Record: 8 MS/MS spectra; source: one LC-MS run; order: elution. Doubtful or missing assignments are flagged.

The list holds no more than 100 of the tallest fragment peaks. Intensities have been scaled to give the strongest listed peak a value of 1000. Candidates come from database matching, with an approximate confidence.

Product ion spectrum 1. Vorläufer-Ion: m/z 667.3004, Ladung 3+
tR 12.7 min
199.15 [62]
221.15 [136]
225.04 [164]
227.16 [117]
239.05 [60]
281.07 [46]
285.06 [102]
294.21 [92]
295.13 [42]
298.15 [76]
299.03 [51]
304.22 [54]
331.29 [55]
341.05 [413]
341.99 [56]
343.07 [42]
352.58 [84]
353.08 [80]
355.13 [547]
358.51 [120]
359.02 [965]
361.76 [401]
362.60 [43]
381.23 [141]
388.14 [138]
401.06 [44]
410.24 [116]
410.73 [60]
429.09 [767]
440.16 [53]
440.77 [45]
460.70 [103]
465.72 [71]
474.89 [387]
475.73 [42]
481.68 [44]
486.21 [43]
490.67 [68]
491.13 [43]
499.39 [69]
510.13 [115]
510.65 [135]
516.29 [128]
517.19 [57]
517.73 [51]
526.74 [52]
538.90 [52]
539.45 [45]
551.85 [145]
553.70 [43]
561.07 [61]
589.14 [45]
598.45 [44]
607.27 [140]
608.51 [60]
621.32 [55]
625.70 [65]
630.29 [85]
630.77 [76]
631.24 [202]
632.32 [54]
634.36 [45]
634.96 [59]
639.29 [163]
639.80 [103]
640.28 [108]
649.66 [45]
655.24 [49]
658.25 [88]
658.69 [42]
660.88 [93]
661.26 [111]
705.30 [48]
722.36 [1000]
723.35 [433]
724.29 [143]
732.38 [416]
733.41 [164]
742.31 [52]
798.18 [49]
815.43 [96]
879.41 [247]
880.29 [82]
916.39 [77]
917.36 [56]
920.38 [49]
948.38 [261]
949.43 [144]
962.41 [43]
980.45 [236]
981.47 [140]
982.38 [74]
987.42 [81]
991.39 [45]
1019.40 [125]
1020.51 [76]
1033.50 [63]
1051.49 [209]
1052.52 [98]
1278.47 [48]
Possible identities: {"RHSPEDPEATM[Oxidation]TDQGPSK selected as M+1": 0.99}
Mods: oxidation on M11
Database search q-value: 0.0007
Protein's organism: Homo sapiens
Labelled peaks:
722.36,b6
723.35,b6+i
732.38,y7
361.76,b6^2
474.89,b8^2
948.38,b8
879.41,y8
980.45,y9
1051.49,y10
631.24,y6
733.41,y7+i
639.29,y12^2
551.85,b10-H2O^2
949.43,b8+i
381.23,b3
607.27,b5
981.47,y9+i
388.14,y4
510.65,b9^2
516.29,y5
1019.40,b9
410.24,b7^2
661.26,precursor-H2O^3
1052.52,y10+i
294.21,b2
630.29,y12-H2O^2
880.29,y8+i
1020.51,b9+i
490.67,y9^2
1033.50,y10-H2O
517.19,y5+i
331.29,y3
632.32,y6+i
440.16,y8^2
742.31,b13^2
705.30,b6-NH3
634.36,b11^2
962.41,y9-H2O

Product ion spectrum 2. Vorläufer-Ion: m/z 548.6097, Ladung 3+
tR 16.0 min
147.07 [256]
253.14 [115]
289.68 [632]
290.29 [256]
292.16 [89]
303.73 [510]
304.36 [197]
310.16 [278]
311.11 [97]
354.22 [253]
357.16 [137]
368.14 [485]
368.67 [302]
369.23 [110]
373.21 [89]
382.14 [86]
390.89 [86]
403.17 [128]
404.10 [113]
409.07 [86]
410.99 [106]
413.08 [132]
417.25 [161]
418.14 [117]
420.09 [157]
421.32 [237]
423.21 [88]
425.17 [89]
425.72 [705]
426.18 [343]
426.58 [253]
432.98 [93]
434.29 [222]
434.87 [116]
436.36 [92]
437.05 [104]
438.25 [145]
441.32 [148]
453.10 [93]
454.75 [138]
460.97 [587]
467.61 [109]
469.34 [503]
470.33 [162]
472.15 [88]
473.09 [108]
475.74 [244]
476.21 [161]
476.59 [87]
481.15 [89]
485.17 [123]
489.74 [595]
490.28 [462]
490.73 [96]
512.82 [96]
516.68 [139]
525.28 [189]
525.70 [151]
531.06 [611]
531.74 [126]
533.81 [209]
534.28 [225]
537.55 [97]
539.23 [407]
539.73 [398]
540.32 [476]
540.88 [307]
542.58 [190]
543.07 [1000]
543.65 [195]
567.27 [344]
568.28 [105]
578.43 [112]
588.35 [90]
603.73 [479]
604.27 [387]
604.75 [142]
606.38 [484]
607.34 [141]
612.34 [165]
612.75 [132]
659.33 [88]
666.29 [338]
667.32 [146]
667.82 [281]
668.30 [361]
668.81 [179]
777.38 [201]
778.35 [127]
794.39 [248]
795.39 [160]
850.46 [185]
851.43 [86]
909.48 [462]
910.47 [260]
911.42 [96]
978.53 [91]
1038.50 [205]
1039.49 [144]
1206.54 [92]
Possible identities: {"LRAQHEDQVEQYK": 0.99}
Mods: none
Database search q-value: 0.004
Protein's organism: Homo sapiens
Labelled peaks:
425.72,b7^2
489.74,b8^2
303.73,b5^2
469.34,b4
368.14,b6^2
606.38,b5
603.73,b10^2
909.48,y7
539.23,b9^2
668.30,b11^2
567.27,y4
666.29,y5
310.16,y2
910.47,y7+i
147.07,y1
794.39,y6
1038.50,y8
850.46,b7
470.33,b4+i
795.39,y6+i
441.32,a4
667.32,y5+i
438.25,y3
1039.49,y8+i
607.34,b5+i
253.14,b2-NH3
568.28,y4+i
1206.54,b10
978.53,b8
588.35,y9^2 or b5-H2O
292.16,y2-H2O
851.43,b7+i

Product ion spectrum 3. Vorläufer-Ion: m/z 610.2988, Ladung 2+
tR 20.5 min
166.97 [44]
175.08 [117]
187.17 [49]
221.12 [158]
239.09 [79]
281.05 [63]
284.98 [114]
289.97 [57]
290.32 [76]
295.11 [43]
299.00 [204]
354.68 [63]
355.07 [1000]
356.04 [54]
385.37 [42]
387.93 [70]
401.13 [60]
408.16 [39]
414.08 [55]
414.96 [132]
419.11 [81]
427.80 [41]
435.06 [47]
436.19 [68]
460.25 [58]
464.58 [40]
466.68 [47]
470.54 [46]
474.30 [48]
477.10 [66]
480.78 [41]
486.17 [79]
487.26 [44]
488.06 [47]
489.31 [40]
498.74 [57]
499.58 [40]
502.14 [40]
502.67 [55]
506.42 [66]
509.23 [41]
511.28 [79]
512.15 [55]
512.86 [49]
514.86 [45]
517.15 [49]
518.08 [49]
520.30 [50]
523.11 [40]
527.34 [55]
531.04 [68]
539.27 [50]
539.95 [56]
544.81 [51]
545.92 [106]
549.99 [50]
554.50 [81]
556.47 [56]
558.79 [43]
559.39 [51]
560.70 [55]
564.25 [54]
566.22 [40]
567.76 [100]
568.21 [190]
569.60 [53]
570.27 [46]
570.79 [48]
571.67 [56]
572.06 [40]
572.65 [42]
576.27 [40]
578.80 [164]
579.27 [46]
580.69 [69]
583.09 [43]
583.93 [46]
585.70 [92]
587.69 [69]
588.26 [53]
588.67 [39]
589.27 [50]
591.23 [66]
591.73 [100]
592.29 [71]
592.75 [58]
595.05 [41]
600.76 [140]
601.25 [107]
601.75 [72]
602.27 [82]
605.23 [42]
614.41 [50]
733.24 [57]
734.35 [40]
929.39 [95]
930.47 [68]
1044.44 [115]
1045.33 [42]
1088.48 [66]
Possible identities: {"LTRDQWEDR selected as M+1": 0.98}
Mods: none
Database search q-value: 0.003
Protein's organism: Homo sapiens
Labelled peaks:
600.76,precursor-H2O^2
175.08,y1
1044.44,b8
929.39,b7
419.11,y3
486.17,b4
930.47,b7+i
1088.48,y8-NH3
401.13,y3-H2O
733.24,y5
187.17,a2
605.23,y4
1045.33,b8+i

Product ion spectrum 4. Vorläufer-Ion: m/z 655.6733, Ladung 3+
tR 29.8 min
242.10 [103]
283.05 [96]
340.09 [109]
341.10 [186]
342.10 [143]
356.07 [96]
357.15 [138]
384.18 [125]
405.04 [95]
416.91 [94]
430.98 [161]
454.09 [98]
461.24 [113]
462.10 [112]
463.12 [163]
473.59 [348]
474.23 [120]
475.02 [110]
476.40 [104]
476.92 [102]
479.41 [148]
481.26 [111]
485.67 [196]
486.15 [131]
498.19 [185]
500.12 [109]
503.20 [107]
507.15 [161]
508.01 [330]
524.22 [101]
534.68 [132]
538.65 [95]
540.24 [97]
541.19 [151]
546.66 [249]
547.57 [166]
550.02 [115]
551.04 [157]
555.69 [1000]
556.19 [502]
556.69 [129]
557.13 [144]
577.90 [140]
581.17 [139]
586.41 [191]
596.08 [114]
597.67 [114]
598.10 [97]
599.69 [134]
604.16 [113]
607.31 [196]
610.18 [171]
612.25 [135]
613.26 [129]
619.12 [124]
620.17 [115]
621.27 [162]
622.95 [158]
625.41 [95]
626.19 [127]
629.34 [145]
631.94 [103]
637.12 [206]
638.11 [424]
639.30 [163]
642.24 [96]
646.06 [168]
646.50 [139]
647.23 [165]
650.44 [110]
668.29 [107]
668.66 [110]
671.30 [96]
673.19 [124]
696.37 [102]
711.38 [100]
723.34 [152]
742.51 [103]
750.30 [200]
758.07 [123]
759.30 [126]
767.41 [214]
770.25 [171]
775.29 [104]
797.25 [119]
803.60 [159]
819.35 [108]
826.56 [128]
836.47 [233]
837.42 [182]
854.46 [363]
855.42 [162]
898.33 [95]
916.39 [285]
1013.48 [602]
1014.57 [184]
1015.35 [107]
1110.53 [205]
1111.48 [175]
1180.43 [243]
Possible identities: {"KLPAGNSVSPPSAESNSPPK selected as M+1": 0.99}
Mods: none
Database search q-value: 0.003
Protein's organism: Homo sapiens
Labelled peaks:
555.69,y11^2
1013.48,y10
854.46,b9
916.39,y9
836.47,b9-H2O
767.41,b8
1110.53,y11
1014.57,y10+i
1111.48,y11+i
855.42,b9+i
629.34,y6
612.25,y6-NH3
384.18,b8^2
668.29,b7 or b14^2
476.40,b10^2
242.10,b2
524.22,y5-H2O

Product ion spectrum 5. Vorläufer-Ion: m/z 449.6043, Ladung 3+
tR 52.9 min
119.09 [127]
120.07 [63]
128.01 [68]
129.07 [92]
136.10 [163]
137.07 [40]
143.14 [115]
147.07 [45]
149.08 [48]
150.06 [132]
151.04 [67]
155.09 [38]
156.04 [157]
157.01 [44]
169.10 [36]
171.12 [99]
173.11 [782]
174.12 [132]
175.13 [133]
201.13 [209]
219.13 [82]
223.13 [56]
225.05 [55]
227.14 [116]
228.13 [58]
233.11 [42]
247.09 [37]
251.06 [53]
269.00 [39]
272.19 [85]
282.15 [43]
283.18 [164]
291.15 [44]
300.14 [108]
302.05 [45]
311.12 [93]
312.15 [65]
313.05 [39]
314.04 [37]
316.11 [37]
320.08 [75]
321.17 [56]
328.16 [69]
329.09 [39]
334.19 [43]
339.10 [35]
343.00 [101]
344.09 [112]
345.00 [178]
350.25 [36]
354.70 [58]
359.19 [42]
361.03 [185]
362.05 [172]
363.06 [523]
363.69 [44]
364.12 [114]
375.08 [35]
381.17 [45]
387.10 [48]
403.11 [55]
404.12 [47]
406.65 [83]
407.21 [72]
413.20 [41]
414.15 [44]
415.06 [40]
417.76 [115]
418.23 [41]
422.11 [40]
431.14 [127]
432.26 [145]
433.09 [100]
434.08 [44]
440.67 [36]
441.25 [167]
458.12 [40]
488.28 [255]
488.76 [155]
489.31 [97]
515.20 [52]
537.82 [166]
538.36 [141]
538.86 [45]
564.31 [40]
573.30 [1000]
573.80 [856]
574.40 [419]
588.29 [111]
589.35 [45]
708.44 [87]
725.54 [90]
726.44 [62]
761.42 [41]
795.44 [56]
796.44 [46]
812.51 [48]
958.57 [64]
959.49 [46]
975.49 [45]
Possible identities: {"TVAVYSPLALRR selected as M+1": 0.99}
Mods: none
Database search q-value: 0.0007
Protein's organism: Homo sapiens
Labelled peaks:
573.30,y10^2
173.11,a2
363.06,y6^2
488.28,y8^2
201.13,b2
537.82,y9^2
136.10,imm Y
175.13,y1
311.12,b6^2
725.54,y6
272.19,b3
406.65,y7^2
515.20,y4
812.51,y7
975.49,y8

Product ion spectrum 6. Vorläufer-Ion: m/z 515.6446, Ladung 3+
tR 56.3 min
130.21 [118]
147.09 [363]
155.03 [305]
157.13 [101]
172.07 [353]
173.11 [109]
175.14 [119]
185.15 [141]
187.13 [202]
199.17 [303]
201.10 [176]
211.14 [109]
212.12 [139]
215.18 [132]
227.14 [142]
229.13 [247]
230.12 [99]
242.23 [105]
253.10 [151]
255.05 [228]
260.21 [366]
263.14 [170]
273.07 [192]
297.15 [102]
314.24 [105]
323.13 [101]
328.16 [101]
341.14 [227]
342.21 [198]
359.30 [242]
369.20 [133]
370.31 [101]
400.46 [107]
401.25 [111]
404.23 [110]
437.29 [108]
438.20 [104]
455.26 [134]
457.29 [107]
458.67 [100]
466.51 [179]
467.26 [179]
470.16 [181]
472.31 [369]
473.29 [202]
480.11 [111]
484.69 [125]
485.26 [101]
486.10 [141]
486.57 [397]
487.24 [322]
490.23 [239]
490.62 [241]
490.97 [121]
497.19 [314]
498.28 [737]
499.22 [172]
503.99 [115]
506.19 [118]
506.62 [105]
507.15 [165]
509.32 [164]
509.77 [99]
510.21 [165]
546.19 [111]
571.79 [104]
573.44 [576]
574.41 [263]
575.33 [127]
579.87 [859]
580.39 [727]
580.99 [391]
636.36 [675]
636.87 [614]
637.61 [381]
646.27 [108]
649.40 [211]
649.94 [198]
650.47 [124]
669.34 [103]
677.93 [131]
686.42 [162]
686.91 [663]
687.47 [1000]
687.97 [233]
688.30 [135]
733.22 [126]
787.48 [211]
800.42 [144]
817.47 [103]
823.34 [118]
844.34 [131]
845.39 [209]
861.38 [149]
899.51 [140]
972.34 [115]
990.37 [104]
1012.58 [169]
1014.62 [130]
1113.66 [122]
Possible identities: {"GNTLGRGTTITLVLK selected as M+1": 0.99}
Mods: none
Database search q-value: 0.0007
Protein's organism: Homo sapiens
Labelled peaks:
579.87,y11^2
636.36,y12^2
686.91,y13^2
573.44,y5
486.57,b10^2
472.31,y4
260.21,y2
147.09,y1
172.07,b2
155.03,b2-NH3
574.41,y5+i
359.30,y3
787.48,y7
273.07,b3
686.42,y6
369.20,b4-NH3
242.23,y2-H2O

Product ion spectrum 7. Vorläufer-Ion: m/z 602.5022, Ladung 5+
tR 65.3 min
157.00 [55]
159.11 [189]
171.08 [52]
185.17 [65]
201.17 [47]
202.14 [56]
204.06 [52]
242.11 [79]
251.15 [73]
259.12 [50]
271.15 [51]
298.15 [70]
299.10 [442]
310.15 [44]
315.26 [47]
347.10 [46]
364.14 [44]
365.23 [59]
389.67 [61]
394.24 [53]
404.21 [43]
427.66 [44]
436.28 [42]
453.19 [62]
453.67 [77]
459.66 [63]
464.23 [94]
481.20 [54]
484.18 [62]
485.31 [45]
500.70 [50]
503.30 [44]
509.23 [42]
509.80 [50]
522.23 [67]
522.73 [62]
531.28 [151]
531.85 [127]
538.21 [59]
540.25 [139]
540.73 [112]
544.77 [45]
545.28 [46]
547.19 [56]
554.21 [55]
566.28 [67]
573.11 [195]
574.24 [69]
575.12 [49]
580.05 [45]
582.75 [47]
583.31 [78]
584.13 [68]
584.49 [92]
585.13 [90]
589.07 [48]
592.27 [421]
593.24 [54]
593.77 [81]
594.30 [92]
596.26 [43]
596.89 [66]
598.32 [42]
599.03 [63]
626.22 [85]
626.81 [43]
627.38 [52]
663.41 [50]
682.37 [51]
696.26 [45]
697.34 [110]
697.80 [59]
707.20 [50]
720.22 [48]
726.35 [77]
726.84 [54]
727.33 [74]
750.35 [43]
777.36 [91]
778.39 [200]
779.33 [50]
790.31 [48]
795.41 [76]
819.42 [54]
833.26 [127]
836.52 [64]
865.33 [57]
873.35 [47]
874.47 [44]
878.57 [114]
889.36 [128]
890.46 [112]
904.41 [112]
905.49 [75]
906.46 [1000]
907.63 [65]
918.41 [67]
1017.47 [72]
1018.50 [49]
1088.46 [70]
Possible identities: {"KGDRVFTSSTISGGYAEYALAADHTVYK selected as M+1": 0.99}
Mods: none
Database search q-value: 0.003
Protein's organism: Homo sapiens
Labelled peaks:
540.25,b10^2
833.26,y7
904.41,y8
697.34,b14^2
626.22,y11^2
905.49,y8+i
1017.47,y9
1018.50,y9+i
310.15,y2

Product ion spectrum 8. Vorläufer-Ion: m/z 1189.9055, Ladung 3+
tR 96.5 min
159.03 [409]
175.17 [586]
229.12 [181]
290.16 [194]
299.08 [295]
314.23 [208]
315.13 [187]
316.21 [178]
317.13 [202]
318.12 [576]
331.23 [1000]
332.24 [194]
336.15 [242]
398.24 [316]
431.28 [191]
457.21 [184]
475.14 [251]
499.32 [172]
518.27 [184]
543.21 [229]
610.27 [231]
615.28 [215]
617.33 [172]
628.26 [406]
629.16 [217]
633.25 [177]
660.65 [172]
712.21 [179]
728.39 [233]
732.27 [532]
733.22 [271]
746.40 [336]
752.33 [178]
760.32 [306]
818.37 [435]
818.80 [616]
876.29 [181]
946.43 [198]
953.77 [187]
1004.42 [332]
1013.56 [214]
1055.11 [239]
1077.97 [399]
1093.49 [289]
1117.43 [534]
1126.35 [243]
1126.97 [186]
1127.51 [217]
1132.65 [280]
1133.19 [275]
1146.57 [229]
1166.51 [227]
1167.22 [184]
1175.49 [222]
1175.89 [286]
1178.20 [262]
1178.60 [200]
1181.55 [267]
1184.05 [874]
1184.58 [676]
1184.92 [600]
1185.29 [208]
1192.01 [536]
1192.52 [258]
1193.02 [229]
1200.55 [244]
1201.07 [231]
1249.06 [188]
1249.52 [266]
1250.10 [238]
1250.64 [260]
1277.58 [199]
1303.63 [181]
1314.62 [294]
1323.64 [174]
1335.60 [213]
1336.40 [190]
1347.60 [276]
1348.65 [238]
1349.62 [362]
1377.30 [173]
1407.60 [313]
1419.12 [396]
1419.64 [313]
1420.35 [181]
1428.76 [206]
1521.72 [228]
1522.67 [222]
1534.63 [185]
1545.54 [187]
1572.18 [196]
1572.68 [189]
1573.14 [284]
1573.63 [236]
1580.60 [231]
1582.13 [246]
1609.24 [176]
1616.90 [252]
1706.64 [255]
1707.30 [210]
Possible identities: {"ATYATSDFTLLELNNAANPAFNLFWAGWDRR and a sodium ion in place of a proton (+21.982 Da), position not fixed by the fragments": 0.40}
Labelled peaks:
331.23,y2
1184.05,precursor-H2O^3
175.17,y1
318.12,b3-H2O
1117.43,y19^2
732.27,b7
818.37,y13^2
159.03,imm W
1419.12,y24^2
760.32,y6
1093.49,y8 or b10
733.22,b7+i
1181.55,y20^2 or b22^2
1616.90,y28^2
336.15,b3
1521.72,y12-NH3 or y26-H2O^2
1166.51,y30^3
615.28,y4-NH3
1335.60,b12
314.23,y2-NH3
1178.60,a11
946.43,y7
1303.63,y10-NH3

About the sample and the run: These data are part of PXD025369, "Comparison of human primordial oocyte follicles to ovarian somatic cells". The sample comes from Homo sapiens. Conditions of this sample: clinical group: ovarian surgery patients. Protein cleavage by trypsin. The mass spectrometer used was Orbitrap Eclipse, with HCD as the fragmentation method. Low-resolution MS/MS; allow 0.5 m/z on fragment masses.